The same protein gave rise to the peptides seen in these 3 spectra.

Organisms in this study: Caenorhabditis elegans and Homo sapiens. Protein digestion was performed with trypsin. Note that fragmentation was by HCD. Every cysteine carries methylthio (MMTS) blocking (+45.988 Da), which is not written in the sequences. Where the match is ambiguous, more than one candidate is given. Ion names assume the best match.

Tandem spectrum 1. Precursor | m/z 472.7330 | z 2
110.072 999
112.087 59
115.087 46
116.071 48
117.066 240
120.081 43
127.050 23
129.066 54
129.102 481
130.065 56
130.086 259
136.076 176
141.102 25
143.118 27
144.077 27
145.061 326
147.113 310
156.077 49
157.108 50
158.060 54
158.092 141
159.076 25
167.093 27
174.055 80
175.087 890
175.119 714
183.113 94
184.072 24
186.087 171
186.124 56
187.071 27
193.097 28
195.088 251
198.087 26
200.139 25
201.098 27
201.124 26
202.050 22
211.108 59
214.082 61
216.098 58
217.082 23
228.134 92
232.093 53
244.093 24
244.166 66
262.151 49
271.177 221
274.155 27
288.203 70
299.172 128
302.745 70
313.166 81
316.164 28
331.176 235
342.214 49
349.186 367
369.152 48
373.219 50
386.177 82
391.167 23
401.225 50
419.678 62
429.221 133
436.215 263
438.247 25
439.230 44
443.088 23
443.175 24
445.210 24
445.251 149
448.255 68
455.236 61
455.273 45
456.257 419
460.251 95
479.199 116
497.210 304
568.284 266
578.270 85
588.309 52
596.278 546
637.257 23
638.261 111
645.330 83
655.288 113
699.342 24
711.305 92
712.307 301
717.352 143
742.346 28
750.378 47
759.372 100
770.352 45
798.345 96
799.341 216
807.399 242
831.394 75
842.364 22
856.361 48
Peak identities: 147.113 y1 +K, 349.186 y2 +W(+15.99), 448.255 y3 +V, 750.378 y6 +SSQ, 807.399 y7 +G, 195.088 b2 +HG, 369.152 b4 +SS, 497.210 b5 +Q, 596.278 b6 +V, 798.345 b7 +W(+15.99), 129.102 y1-H2O, 130.086 y1-NH3, 331.176 y2-H2O, 645.330 y5-H2O, 479.199 b5-H2O, 578.270 b6-H2O, 391.167 b7-NH3^2, 167.093 a2, 568.284 a6, 770.352 a7, 214.082 internal GSS-H2O, 232.093 internal GSS, 110.072 imm. H
Candidate: HGSSQVW(+15.99)K, 90%

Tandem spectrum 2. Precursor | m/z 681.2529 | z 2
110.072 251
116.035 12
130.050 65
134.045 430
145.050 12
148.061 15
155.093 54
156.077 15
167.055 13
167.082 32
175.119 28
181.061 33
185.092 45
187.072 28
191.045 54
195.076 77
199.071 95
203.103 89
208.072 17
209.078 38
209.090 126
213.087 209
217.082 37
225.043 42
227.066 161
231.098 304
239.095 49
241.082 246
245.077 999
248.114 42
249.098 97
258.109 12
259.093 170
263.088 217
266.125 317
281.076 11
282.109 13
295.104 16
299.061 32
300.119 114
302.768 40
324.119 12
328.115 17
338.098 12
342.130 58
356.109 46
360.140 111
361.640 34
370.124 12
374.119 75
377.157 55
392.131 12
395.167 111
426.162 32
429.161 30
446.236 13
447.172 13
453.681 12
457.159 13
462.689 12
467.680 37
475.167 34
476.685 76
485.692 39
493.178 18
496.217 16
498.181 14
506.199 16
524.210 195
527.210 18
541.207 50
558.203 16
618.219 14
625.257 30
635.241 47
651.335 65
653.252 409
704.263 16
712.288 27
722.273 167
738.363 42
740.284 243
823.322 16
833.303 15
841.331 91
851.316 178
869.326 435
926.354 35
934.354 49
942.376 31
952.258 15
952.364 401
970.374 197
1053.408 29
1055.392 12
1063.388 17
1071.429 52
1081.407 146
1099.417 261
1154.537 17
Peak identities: 134.045 y1 +D, 263.088 y2 +E, 392.131 y3 +E, 493.178 y4 +T, 266.125 b2 +HQ, 395.167 b3 +E, 524.210 b4 +E, 653.252 b5 +E, 740.284 b6 +S, 869.326 b7 +E, 970.374 b8 +T, 485.692 b8^2, 1099.417 b9 +E, 116.035 y1-H2O, 245.077 y2-H2O, 374.119 y3-H2O, 475.167 y4-H2O, 248.114 b2-H2O, 249.098 b2-NH3, 377.157 b3-H2O, 506.199 b4-H2O, 635.241 b5-H2O, 722.273 b6-H2O, 361.640 b6-H2O^2, 851.316 b7-H2O, 426.162 b7-H2O^2, 952.364 b8-H2O, 476.685 b8-H2O^2, 1081.407 b9-H2O, 541.207 b9-H2O^2, 496.217 a4, 625.257 a5, 712.288 a6, 841.331 a7, 942.376 a8, 1071.429 a9, 199.071 internal ES-H2O, 203.103 internal ET-CO, 213.087 internal ET-H2O, 217.082 internal ES, 231.098 internal ET, 241.082 internal EE-H2O, 258.109 internal QE, 259.093 internal EE, 342.130 internal ETE-H2O, 360.140 internal ETE, 447.172 internal ESET, 110.072 imm. H
Candidate: HQEEESETEED, 99%

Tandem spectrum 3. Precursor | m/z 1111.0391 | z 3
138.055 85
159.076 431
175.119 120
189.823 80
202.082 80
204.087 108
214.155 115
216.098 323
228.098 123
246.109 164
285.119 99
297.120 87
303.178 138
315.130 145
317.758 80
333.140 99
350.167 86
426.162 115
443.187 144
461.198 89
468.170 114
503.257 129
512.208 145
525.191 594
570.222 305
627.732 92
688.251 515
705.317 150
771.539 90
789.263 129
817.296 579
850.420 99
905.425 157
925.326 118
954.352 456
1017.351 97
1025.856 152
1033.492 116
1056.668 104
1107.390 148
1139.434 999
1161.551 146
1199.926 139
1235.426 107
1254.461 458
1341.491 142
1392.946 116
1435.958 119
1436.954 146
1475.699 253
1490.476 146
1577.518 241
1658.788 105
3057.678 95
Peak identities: 175.119 y1 +R, 468.170 y4 +SCG, 525.191 y5 +G, 688.251 y6 +Y, 817.296 y7 +E, 954.352 y8 +H, 1139.434 y10 +GQ, 570.222 y10^2, 1254.461 y11 +N(+0.98), 627.732 y11^2, 1341.491 y12 +S, 1490.476 y13 +C, 1577.518 y14 +S, 789.263 y14^2, 925.326 y17^2 +GSQ, 1025.856 y20^2 +GSG, 1107.390 y21^2 +Y, 1199.926 y23^2 +GQ, 1435.958 y27^2, 159.076 b2 +TG, 246.109 b3 +S, 333.140 b4 +S, 461.198 b5 +Q, 1017.351 y20-NH3^2, 228.098 b3-H2O, 315.130 b4-H2O, 443.187 b5-H2O, 202.082 internal GSG, 216.098 internal SQ
Candidate: TGSSQSSCCGQYGSGGSQSCSN(+0.98)GQHEYGSCGR, 99%

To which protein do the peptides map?
Filaggrin-2 (FLG2, Q5D862, Homo sapiens).